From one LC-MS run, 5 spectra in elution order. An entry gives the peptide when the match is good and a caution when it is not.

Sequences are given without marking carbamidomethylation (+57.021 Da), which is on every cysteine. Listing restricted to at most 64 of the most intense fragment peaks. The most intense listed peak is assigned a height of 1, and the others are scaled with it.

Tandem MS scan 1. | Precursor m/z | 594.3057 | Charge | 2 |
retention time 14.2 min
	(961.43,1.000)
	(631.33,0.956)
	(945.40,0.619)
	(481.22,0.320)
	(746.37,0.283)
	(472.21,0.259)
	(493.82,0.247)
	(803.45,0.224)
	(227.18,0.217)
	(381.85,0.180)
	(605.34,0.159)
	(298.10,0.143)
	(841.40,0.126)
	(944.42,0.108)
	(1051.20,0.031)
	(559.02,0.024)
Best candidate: LIQSDPYHSK [possible]
Matched peaks:
	(961.43,1.000) [y_8]
	(631.33,0.956) [y_5]
	(945.40,0.619) [unknown]
	(481.22,0.320) [y_8^2]
	(746.37,0.283) [unknown]
	(472.21,0.259) [y_8-18^2]
	(493.82,0.247) [unknown]
	(803.45,0.224) [unknown]
	(227.18,0.217) [b_2]
	(381.85,0.180) [unknown]
	(605.34,0.159) [unknown]
	(298.10,0.143) [unknown]
	(841.40,0.126) [unknown]
	(944.42,0.108) [y_8-17]
	(1051.20,0.031) [unknown]
	(559.02,0.024) [unknown]

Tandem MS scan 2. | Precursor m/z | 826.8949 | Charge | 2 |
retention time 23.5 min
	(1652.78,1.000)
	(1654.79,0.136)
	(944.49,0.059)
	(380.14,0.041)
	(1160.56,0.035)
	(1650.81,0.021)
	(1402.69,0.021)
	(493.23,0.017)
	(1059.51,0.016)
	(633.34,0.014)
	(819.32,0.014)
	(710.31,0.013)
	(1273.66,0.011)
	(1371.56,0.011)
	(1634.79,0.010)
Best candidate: SYELTDPVDRENSK [probable]
Matched peaks:
	(1652.78,1.000) [precursor]
	(1654.79,0.136) [unknown]
	(944.49,0.059) [y_8]
	(380.14,0.041) [b_3]
	(1160.56,0.035) [y_10]
	(1650.81,0.021) [unknown]
	(1402.69,0.021) [y_12]
	(493.23,0.017) [b_4]
	(1059.51,0.016) [y_9]
	(633.34,0.014) [y_5]
	(819.32,0.014) [unknown]
	(710.31,0.013) [unknown]
	(1273.66,0.011) [y_11]
	(1371.56,0.011) [unknown]
	(1634.79,0.010) [unknown]

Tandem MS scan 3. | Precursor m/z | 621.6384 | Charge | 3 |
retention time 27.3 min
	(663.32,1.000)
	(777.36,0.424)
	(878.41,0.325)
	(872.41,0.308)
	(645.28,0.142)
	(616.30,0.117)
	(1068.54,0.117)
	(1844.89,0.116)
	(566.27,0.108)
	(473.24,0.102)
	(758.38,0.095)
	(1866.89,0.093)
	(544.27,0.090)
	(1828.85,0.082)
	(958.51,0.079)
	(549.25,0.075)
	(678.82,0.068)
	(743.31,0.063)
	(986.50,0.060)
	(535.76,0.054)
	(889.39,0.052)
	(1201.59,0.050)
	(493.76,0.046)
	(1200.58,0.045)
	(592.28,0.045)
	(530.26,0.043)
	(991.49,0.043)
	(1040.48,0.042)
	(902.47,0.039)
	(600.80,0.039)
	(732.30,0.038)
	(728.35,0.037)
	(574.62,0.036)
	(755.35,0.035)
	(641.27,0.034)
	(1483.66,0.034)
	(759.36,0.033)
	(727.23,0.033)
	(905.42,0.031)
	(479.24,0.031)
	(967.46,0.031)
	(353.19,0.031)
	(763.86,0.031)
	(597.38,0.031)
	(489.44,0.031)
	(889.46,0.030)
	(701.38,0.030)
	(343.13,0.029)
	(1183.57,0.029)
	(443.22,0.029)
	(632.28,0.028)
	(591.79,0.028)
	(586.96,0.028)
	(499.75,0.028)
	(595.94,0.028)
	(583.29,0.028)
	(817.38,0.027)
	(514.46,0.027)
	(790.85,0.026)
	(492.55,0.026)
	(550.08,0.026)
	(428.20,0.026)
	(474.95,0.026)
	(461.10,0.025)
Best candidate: SKDAAGDLNLTNPNNYR [confident]
Matched peaks:
	(663.32,1.000) [y_5]
	(777.36,0.424) [y_6]
	(878.41,0.325) [y_7]
	(872.41,0.308) [b_9]
	(645.28,0.142) [b_7]
	(616.30,0.117) [unknown]
	(1068.54,0.117) [b_11-18]
	(1844.89,0.116) [unknown]
	(566.27,0.108) [y_4]
	(473.24,0.102) [b_5]
	(758.38,0.095) [b_8]
	(1866.89,0.093) [unknown]
	(544.27,0.090) [y_9-18^2]
	(1828.85,0.082) [unknown]
	(958.51,0.079) [unknown]
	(549.25,0.075) [unknown]
	(678.82,0.068) [unknown]
	(743.31,0.063) [unknown]
	(986.50,0.060) [unknown]
	(535.76,0.054) [unknown]
	(889.39,0.052) [unknown]
	(1201.59,0.050) [y_10-17]
	(493.76,0.046) [unknown]
	(1200.58,0.045) [b_12]
	(592.28,0.045) [b_12-17^2]
	(530.26,0.043) [b_6]
	(991.49,0.043) [y_8]
	(1040.48,0.042) [unknown]
	(902.47,0.039) [unknown]
	(600.80,0.039) [b_12^2]
	(732.30,0.038) [unknown]
	(728.35,0.037) [unknown]
	(574.62,0.036) [unknown]
	(755.35,0.035) [unknown]
	(641.27,0.034) [unknown]
	(1483.66,0.034) [unknown]
	(759.36,0.033) [unknown]
	(727.23,0.033) [unknown]
	(905.42,0.031) [unknown]
	(479.24,0.031) [unknown]
	(967.46,0.031) [unknown]
	(353.19,0.031) [unknown]
	(763.86,0.031) [unknown]
	(597.38,0.031) [unknown]
	(489.44,0.031) [unknown]
	(889.46,0.030) [unknown]
	(701.38,0.030) [unknown]
	(343.13,0.029) [unknown]
	(1183.57,0.029) [b_12-17]
	(443.22,0.029) [internal NLTN]
	(632.28,0.028) [unknown]
	(591.79,0.028) [b_12-18^2]
	(586.96,0.028) [unknown]
	(499.75,0.028) [unknown]
	(595.94,0.028) [unknown]
	(583.29,0.028) [unknown]
	(817.38,0.027) [unknown]
	(514.46,0.027) [unknown]
	(790.85,0.026) [unknown]
	(492.55,0.026) [unknown]
	(550.08,0.026) [unknown]
	(428.20,0.026) [b_9-17^2]
	(474.95,0.026) [unknown]
	(461.10,0.025) [unknown]

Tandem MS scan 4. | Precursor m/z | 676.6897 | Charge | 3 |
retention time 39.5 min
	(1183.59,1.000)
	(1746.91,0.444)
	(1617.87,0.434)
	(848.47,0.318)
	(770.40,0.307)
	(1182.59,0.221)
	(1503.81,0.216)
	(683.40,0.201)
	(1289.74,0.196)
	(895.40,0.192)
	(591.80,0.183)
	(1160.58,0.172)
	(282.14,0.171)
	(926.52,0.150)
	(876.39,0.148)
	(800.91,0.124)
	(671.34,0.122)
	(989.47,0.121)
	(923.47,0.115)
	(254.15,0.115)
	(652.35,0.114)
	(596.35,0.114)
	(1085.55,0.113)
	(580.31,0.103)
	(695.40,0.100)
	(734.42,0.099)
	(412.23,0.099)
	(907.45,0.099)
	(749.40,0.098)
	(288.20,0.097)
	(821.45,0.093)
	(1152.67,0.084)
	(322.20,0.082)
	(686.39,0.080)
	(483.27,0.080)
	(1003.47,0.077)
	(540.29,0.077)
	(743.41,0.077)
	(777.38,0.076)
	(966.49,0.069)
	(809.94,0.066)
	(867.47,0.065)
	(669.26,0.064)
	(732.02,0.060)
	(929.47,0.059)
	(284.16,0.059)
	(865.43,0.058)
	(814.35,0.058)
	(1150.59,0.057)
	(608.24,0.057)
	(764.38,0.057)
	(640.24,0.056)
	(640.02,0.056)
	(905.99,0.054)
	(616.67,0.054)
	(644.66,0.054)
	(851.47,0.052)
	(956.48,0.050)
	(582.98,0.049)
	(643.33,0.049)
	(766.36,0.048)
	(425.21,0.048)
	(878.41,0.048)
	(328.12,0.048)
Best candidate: (pyro)-QAVENDVHILGVSSLAAGHK [confident]
Matched peaks:
	(1183.59,1.000) [unknown]
	(1746.91,0.444) [y_17]
	(1617.87,0.434) [y_16]
	(848.47,0.318) [unknown]
	(770.40,0.307) [y_8]
	(1182.59,0.221) [unknown]
	(1503.81,0.216) [y_15]
	(683.40,0.201) [y_7]
	(1289.74,0.196) [y_13]
	(895.40,0.192) [unknown]
	(591.80,0.183) [unknown]
	(1160.58,0.172) [unknown]
	(282.14,0.171) [b_3]
	(926.52,0.150) [y_10]
	(876.39,0.148) [b_8]
	(800.91,0.124) [y_16-17^2]
	(671.34,0.122) [unknown]
	(989.47,0.121) [b_9]
	(923.47,0.115) [unknown]
	(254.15,0.115) [a_3]
	(652.35,0.114) [unknown]
	(596.35,0.114) [y_6]
	(1085.55,0.113) [b_10-17]
	(580.31,0.103) [unknown]
	(695.40,0.100) [unknown]
	(734.42,0.099) [unknown]
	(412.23,0.099) [y_4]
	(907.45,0.099) [unknown]
	(749.40,0.098) [unknown]
	(288.20,0.097) [unknown]
	(821.45,0.093) [unknown]
	(1152.67,0.084) [y_12]
	(322.20,0.082) [unknown]
	(686.39,0.080) [y_14-17^2]
	(483.27,0.080) [y_5]
	(1003.47,0.077) [unknown]
	(540.29,0.077) [unknown]
	(743.41,0.077) [y_15-18^2]
	(777.38,0.076) [unknown]
	(966.49,0.069) [unknown]
	(809.94,0.066) [unknown]
	(867.47,0.065) [unknown]
	(669.26,0.064) [unknown]
	(732.02,0.060) [unknown]
	(929.47,0.059) [unknown]
	(284.16,0.059) [unknown]
	(865.43,0.058) [unknown]
	(814.35,0.058) [unknown]
	(1150.59,0.057) [unknown]
	(608.24,0.057) [unknown]
	(764.38,0.057) [b_15-18^2]
	(640.24,0.056) [unknown]
	(640.02,0.056) [unknown]
	(905.99,0.054) [unknown]
	(616.67,0.054) [unknown]
	(644.66,0.054) [unknown]
	(851.47,0.052) [y_9-18]
	(956.48,0.050) [unknown]
	(582.98,0.049) [unknown]
	(643.33,0.049) [unknown]
	(766.36,0.048) [unknown]
	(425.21,0.048) [unknown]
	(878.41,0.048) [unknown]
	(328.12,0.048) [unknown]

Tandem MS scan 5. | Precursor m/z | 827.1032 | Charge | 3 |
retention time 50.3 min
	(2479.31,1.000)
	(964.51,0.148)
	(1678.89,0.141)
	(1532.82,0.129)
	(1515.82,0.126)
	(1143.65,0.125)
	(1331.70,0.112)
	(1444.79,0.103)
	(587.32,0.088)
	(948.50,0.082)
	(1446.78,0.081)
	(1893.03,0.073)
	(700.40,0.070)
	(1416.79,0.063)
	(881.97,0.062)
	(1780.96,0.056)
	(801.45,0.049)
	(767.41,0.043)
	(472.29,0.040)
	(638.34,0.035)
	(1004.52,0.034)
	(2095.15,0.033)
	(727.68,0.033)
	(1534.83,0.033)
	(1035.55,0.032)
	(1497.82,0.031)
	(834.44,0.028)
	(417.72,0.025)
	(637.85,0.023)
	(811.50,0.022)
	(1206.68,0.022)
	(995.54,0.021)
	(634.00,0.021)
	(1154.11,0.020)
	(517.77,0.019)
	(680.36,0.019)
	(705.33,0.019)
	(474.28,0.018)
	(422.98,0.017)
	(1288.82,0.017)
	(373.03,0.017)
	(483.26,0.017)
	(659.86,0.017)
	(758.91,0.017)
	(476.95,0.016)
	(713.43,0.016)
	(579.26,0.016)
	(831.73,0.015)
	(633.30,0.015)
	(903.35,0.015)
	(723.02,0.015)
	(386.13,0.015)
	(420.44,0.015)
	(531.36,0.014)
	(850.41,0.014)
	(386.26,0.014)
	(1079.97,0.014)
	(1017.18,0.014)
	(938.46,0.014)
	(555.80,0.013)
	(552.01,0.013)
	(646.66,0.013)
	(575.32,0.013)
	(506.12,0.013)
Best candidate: TPLHTFHIPVMGLAYTIDSPIR [probable]
Matched peaks:
	(2479.31,1.000) [unknown]
	(964.51,0.148) [y_8]
	(1678.89,0.141) [b_15]
	(1532.82,0.129) [y_14]
	(1515.82,0.126) [b_14]
	(1143.65,0.125) [b_10]
	(1331.70,0.112) [b_12]
	(1444.79,0.103) [b_13]
	(587.32,0.088) [y_5]
	(948.50,0.082) [unknown]
	(1446.78,0.081) [unknown]
	(1893.03,0.073) [b_17]
	(700.40,0.070) [y_6]
	(1416.79,0.063) [a_13]
	(881.97,0.062) [unknown]
	(1780.96,0.056) [unknown]
	(801.45,0.049) [y_7]
	(767.41,0.043) [unknown]
	(472.29,0.040) [y_4]
	(638.34,0.035) [unknown]
	(1004.52,0.034) [b_18^2]
	(2095.15,0.033) [unknown]
	(727.68,0.033) [unknown]
	(1534.83,0.033) [unknown]
	(1035.55,0.032) [y_9]
	(1497.82,0.031) [b_14-18]
	(834.44,0.028) [b_7]
	(417.72,0.025) [b_7^2]
	(637.85,0.023) [b_11^2]
	(811.50,0.022) [unknown]
	(1206.68,0.022) [unknown]
	(995.54,0.021) [b_18-18^2]
	(634.00,0.021) [unknown]
	(1154.11,0.020) [unknown]
	(517.77,0.019) [unknown]
	(680.36,0.019) [unknown]
	(705.33,0.019) [unknown]
	(474.28,0.018) [unknown]
	(422.98,0.017) [unknown]
	(1288.82,0.017) [unknown]
	(373.03,0.017) [unknown]
	(483.26,0.017) [unknown]
	(659.86,0.017) [unknown]
	(758.91,0.017) [unknown]
	(476.95,0.016) [unknown]
	(713.43,0.016) [unknown]
	(579.26,0.016) [unknown]
	(831.73,0.015) [unknown]
	(633.30,0.015) [unknown]
	(903.35,0.015) [unknown]
	(723.02,0.015) [unknown]
	(386.13,0.015) [unknown]
	(420.44,0.015) [unknown]
	(531.36,0.014) [unknown]
	(850.41,0.014) [unknown]
	(386.26,0.014) [unknown]
	(1079.97,0.014) [unknown]
	(1017.18,0.014) [unknown]
	(938.46,0.014) [unknown]
	(555.80,0.013) [unknown]
	(552.01,0.013) [unknown]
	(646.66,0.013) [unknown]
	(575.32,0.013) [unknown]
	(506.12,0.013) [unknown]

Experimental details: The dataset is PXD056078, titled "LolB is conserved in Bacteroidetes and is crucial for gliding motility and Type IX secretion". Sample species: Flavobacterium johnsoniae. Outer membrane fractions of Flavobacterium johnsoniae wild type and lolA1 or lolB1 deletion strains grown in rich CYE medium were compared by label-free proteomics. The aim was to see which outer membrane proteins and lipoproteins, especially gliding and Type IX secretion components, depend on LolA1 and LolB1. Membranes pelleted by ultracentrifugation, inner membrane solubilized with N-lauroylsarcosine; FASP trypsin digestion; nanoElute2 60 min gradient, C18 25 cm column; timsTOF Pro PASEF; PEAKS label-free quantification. Digestion: trypsin. The instrument in this experiment was timsTOF Pro.